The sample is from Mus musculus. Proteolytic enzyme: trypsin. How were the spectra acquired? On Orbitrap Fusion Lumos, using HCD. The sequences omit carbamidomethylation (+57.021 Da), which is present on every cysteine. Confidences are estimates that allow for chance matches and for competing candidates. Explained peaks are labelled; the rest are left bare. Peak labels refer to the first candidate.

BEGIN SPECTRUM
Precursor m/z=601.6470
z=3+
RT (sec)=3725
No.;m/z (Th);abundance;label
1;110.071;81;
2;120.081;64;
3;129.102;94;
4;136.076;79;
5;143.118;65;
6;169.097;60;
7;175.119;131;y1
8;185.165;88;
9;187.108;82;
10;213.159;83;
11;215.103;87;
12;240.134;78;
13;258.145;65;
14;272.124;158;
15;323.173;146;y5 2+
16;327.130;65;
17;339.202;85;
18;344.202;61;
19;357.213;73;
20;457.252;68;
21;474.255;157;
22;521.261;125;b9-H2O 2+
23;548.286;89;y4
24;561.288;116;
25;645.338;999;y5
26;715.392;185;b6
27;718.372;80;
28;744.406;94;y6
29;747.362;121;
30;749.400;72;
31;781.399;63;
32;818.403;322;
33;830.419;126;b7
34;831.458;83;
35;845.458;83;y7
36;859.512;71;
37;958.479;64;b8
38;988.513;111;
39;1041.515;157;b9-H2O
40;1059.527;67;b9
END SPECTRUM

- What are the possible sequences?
  RIQM[Oxidation]GIDQTVPLMER (prob. 0.99)
Likely co-fragmented peptide: VDGIAWSPETK, 2+, precursor 601.81. Ions: b2 215.10, b3 272.12, y4 474.26, y5 561.29, y6 747.36, y7 818.40, y9 988.51